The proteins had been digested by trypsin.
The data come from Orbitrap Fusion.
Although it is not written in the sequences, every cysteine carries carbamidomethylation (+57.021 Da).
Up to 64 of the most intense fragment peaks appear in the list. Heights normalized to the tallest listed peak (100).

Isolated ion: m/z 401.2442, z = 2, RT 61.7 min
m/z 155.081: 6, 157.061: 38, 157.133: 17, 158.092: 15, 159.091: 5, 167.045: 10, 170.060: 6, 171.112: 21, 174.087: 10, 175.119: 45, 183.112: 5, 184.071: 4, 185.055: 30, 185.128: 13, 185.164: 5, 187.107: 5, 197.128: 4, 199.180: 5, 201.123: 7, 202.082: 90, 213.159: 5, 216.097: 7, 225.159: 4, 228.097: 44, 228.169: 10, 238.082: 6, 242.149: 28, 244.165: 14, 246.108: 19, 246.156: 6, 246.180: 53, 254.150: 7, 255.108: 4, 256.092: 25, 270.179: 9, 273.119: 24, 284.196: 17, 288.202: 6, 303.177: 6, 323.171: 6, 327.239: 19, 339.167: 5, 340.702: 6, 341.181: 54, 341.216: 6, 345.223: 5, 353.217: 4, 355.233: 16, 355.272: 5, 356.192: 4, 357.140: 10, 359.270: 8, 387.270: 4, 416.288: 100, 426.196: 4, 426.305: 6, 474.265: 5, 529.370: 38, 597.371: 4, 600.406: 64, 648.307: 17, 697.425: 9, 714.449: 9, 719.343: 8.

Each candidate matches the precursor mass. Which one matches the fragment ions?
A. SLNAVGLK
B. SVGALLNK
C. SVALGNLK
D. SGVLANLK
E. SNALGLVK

Answer: E

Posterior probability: 99%
Fragment assignments:
y2 246.180
y4 416.288
y5 529.370
y6 600.406
y7 714.449
b2 202.082
b3 273.119
y2-H2O 228.169
y7-NH3 697.425
b2-H2O 184.071
b2-NH3 185.055
b3-H2O 255.108
b3-NH3 256.092
b5-NH3 426.196
a2 174.087
internal AL-CO 157.133
internal LG 171.112
internal AL 185.128
internal LV-CO 185.164
internal LV 213.159
internal ALG 242.149
internal GLV 270.179
internal LGL 284.196
internal ALGL 355.233
internal NALG 356.192